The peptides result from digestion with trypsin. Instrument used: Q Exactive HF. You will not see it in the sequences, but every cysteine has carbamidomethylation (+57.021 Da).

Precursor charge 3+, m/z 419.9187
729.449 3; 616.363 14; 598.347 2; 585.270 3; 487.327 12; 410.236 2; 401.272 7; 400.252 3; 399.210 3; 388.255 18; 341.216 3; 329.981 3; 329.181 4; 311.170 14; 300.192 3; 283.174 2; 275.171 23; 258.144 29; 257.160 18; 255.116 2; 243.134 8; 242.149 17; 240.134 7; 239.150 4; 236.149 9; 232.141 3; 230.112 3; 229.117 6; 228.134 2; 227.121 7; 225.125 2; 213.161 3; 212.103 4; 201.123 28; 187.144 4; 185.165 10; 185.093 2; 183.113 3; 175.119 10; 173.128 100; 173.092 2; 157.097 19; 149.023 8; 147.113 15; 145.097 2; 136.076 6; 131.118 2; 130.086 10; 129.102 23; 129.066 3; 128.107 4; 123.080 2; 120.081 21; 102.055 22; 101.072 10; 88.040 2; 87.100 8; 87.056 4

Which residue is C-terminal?
K (lysine).

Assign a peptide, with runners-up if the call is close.
SIVGATLEVIQK
Probability: 99%

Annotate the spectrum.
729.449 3 y6+; 616.363 14 y5+; 598.347 2 ?; 585.270 3 ?; 487.327 12 y4+; 410.236 2 b5-H2O+; 401.272 7 ?; 400.252 3 ?; 399.210 3 ?; 388.255 18 y3+; 341.216 3 internal VIQ; 329.981 3 ?; 329.181 4 internal VGAT; 311.170 14 ?; 300.192 3 b3+; 283.174 2 ?; 275.171 23 y2+; 258.144 29 y2-NH3+; 257.160 18 y2-H2O+; 255.116 2 ?; 243.134 8 internal LE; 242.149 17 internal IQ; 240.134 7 ?; 239.150 4 ?; 236.149 9 ?; 232.141 3 ?; 230.112 3 internal GAT; 229.117 6 internal EV; 228.134 2 internal VGA; 227.121 7 ?; 225.125 2 internal LE-H2O; 213.161 3 internal IV; 212.103 4 internal GAT-H2O; 201.123 28 b2+; 187.144 4 ?; 185.165 10 internal IV-CO; 185.093 2 ?; 183.113 3 b2-H2O+; 175.119 10 ?; 173.128 100 a2+; 173.092 2 internal AT; 157.097 19 internal VG; 149.023 8 ?; 147.113 15 y1+; 145.097 2 internal AT-CO; 136.076 6 ?; 131.118 2 ?; 130.086 10 y1-NH3+; 129.102 23 y1-H2O+; 129.066 3 internal GA; 128.107 4 ?; 123.080 2 ?; 120.081 21 ?; 102.055 22 imm(E); 101.072 10 imm(Q); 88.040 2 ?; 87.100 8 ?; 87.056 4 ?

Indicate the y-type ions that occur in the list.
y1, y2, y3, y4, y5 and y6.

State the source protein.
Large ribosomal subunit protein eL24 (LOC100499720, C6SVV1), residues 84 to 95; number of other genes with the same peptide: 7.